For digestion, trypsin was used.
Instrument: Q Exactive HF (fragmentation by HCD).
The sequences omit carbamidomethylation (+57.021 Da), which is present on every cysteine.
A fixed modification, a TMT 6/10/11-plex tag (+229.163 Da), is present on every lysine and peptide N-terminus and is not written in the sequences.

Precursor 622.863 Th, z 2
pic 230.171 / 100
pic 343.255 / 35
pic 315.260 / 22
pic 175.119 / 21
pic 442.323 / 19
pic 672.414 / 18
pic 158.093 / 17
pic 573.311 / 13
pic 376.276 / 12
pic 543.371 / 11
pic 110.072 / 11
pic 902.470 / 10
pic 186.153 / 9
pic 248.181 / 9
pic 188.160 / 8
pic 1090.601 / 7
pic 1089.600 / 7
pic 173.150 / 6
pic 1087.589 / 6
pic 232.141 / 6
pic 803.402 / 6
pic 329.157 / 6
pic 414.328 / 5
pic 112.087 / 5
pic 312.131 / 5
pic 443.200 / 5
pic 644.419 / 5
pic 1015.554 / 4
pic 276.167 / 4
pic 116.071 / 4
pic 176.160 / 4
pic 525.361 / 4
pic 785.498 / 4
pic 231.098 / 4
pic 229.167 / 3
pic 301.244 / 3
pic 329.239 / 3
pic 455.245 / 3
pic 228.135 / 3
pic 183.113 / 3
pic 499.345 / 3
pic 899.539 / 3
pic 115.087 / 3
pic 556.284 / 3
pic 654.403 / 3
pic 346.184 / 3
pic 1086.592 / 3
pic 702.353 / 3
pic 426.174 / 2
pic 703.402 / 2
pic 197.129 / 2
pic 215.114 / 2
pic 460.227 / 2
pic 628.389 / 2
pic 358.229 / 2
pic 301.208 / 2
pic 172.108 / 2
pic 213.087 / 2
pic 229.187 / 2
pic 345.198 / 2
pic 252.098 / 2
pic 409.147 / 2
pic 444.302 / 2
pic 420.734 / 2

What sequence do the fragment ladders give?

The precursor at m/z 622.863, charge 2+, has a neutral mass of 1243.711 Da.

Stepping through the y ions from the C-terminus, beginning from water plus a proton (19.018):
y1 175.119: +156.101 = R
y2 232.141: +57.022 = G
y3 346.184: +114.043 = N
y4 460.227: +114.043 = N
y5 573.311: +113.084 = L/I
y6 702.353: +129.042 = E
y7 803.402: +101.049 = T
y8 902.470: +99.068 = V
Last y ion to whole peptide (MH+): 342.25 = L/I with the terminal +229.16

Reading from the N-terminal end, the b series starts at a proton (1.007):
b1 343.255: +342.248 = L/I with the terminal +229.16
b2 442.323: +99.068 = V
b3 543.371: +101.048 = T
b4 672.414: +129.043 = E
b5 785.498: +113.084 = L/I
b6 899.539: +114.041 = N
End of the b ladder to MH+ - H2O: 327.17 = a gap that this step does not resolve

The matched sequence, LVTELNNGR, has a theoretical mass of 1243.709 Da. Telling L from I takes more than these masses.

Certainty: 99%
Fragment assignments:
whole tag: 230.171
b1: 343.255
a1: 315.260
y1: 175.119
b2: 442.323
b4: 672.414
y1-NH3: 158.093
y5: 573.311
b3: 543.371
y8: 902.470
y2: 232.141
y7: 803.402
y3-NH3: 329.157
a2: 414.328
imm. R-NH3: 112.087
y4-NH3: 443.200
a4: 644.419
b3-H2O: 525.361
b5: 785.498
int. TE: 231.098
int. LN: 228.135
b6: 899.539
y5-NH3: 556.284
b4-H2O: 654.403
y3: 346.184
y6: 702.353
y2-NH3: 215.114
y4: 460.227
int. TE-H2O: 213.087